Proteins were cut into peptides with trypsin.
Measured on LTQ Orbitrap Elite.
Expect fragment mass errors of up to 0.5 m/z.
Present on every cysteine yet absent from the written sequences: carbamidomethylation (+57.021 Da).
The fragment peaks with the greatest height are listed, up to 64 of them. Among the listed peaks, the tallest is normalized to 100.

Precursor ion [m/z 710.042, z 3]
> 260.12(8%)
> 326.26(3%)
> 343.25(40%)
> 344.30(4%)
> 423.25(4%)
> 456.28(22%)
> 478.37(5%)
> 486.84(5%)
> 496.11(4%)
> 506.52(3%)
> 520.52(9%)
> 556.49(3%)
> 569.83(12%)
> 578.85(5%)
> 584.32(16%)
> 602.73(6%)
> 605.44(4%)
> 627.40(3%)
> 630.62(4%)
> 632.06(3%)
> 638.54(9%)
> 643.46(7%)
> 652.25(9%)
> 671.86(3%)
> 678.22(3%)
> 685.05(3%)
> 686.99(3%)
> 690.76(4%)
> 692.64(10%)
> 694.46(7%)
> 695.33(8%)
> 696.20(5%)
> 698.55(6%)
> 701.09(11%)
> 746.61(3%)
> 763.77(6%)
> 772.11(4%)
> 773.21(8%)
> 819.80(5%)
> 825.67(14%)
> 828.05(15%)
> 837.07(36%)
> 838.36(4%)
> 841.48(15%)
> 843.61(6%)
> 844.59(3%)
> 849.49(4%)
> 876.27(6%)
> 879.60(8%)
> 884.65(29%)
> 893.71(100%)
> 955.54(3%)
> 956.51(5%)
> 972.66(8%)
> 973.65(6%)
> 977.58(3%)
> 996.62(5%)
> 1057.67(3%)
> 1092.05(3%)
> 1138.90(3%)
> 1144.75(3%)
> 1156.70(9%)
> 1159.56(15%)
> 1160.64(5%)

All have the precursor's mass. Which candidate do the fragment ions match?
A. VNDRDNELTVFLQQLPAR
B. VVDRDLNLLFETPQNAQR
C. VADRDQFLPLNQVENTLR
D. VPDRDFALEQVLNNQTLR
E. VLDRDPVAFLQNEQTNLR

A, that is, VNDRDNELTVFLQQLPAR.

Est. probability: 0.99
Fragment ions:
326.26,y3-NH3
343.25,y3
456.28,y4
520.52,b9-H2O^2+
569.83,b10-H2O^2+
584.32,y5
652.25,b11^2+
694.46,y6-H2O
695.33,y6-NH3
696.20,y6-NH3 isotope
825.67,y7
828.05,b14-H2O^2+
837.07,b14^2+
843.61,b7
844.59,b7 isotope
884.65,b15-H2O^2+
893.71,b15^2+
956.51,b8
972.66,y8
973.65,y8 isotope
977.58,b17^2+
1057.67,b9
1156.70,b10